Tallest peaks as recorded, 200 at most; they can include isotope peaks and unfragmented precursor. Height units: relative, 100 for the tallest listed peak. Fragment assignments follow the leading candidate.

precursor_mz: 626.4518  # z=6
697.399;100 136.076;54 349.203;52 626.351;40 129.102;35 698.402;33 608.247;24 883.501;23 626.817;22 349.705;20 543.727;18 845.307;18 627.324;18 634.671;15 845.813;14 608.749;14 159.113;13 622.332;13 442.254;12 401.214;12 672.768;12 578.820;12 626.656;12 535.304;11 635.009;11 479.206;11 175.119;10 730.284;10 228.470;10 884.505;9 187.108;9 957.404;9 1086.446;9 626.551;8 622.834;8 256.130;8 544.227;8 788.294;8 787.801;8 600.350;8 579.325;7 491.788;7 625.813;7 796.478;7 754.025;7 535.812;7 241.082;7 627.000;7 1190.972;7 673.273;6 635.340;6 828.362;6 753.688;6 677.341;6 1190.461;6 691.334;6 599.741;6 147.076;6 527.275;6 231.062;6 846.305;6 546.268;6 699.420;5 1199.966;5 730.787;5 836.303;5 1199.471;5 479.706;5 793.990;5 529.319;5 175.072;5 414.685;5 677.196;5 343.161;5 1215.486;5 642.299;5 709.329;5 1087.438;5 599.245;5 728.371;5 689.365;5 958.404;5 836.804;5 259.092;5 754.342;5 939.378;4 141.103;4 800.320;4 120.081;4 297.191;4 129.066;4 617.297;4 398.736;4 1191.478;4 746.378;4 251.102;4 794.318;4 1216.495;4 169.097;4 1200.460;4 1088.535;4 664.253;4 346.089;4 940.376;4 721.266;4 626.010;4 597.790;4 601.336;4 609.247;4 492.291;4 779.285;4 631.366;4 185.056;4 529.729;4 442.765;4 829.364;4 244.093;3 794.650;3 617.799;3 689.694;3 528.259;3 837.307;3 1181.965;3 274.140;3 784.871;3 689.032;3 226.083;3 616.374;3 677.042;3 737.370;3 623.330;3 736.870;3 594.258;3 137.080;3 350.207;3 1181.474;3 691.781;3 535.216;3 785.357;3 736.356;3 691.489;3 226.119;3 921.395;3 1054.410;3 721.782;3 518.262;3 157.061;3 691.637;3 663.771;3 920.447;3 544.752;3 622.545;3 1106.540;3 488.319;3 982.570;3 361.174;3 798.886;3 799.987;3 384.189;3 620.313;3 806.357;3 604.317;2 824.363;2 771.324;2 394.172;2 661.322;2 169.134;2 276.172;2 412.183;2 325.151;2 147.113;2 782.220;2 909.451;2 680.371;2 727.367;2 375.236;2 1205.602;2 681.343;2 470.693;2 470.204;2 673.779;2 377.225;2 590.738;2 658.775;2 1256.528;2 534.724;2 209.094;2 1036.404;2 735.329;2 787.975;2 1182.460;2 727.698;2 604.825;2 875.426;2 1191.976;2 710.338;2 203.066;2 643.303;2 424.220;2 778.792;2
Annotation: 120.081 [immonium F]; 136.076 [immonium Y]; 137.080 [immonium Y M+1]; 141.103 [internal-PA-CO]; 147.076 [internal-SS-CO]; 157.061 [internal-SS-H2O]; 159.113 [internal-SV-CO]; 169.097 [internal-PA]; 175.072 [internal-SS]; 175.119 [y1]; 187.108 [internal-SV]; 203.066 [internal-DD-CO]; 231.062 [internal-DD]; 241.082 [internal-EE-H2O]; 256.130 [internal-SSV-H2O]; 259.092 [internal-EE]; 274.140 [internal-SSV]; 276.172 [b2]; 297.191 [internal-PAK]; 346.089 [internal-DDD]; 349.203 [y6++]; 349.705 [y6++ M+1]; 350.207 [y6++ M+2]; 361.174 [internal-SSSV]; 384.189 [y3-NH3]; 398.736 [y7++]; 401.214 [y3]; 414.685 [b7++]; 442.254 [y8++]; 470.204 [b8-H2O++]; 470.693 [b8-NH3++]; 479.206 [b8++]; 479.706 [b8++ M+1]; 491.788 [y9++]; 492.291 [y9++ M+1]; 527.275 [b4]; 534.724 [b9-H2O++]; 535.216 [b9-NH3++]; 535.304 [y10++]; 543.727 [b9++]; 544.227 [b9++ M+1]; 578.820 [y11++]; 579.325 [y11++ M+1]; 599.245 [b10-H2O++]; 599.741 [b10-NH3++]; 600.350 [y5]; 608.247 [b10++]; 608.749 [b10++ M+1]; 609.247 [b10++ M+2]; 622.332 [y12++]; 622.834 [y12++ M+1]; 623.330 [y12++ M+2]; 634.671 [y19+++]; 635.009 [y19+++ M+1]; 635.340 [y19+++ M+2]; 642.299 [b5]; 643.303 [b5 M+1]; 663.771 [b11-H2O++]; 664.253 [b11-NH3++]; 672.768 [b11++]; 673.273 [b11++ M+1]; 673.779 [b11++ M+2]; 680.371 [y6-NH3]; 689.032 [y20+++]; 689.365 [y20+++ M+1]; 689.694 [y20+++ M+2]; 697.399 [y6]; 698.402 [y6 M+1]; 727.367 [y21+++]; 727.698 [y21+++ M+1]; 730.284 [b12++]; 730.787 [b12++ M+1]; 778.792 [b13-H2O++]; 779.285 [b13-NH3++]; 787.801 [b13++]; 796.478 [y7]; 799.987 [b21+++]; 800.320 [b21+++ M+1]; 828.362 [b7]; 829.364 [b7 M+1]; 836.303 [b14-H2O++]; 836.804 [b14-H2O++ M+1]; 837.307 [b14-H2O++ M+2]; 845.307 [b14++]; 845.813 [b14++ M+1]; 883.501 [y8]; 884.505 [y8 M+1]; 957.404 [b8]; 958.404 [b8 M+1]; 982.570 [y9]; 1086.446 [b9]; 1190.461 [b21-H2O++]; 1190.972 [b21-H2O++ M+1]; 1191.478 [b21-H2O++ M+2]; 1191.976 [b21-H2O++ M+3]; 1199.471 [b21++]; 1199.966 [b21++ M+1]; 1200.460 [b21++ M+2]; 1215.486 [b10]; 1216.495 [b10 M+1]
Proposed sequence: KFNHDGEEEEEDDDYGSRTGSISSSVSVPAKPER
Estimated probability: 99%
Modifications: none; Monoisotopic mass: 3752.6674 Da; Precursor mass error: -0.1 ppm; Intensity explained: 65%; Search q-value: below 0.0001; Species: Homo sapiens; Observed mass: 3752.667 Da

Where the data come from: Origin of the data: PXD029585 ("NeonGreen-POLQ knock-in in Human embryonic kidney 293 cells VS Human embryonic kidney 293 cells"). Taxonomy: Homo sapiens. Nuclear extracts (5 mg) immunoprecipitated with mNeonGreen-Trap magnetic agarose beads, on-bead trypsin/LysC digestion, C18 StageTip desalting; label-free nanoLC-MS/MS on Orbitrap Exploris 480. The sample: strain: HEK-293T; material: nuclear extract; extract: mNeonGreen-Trap immunoprecipitation. Protease: trypsin. For these measurements the instrument was Orbitrap Exploris 480 and fragmentation was done by HCD.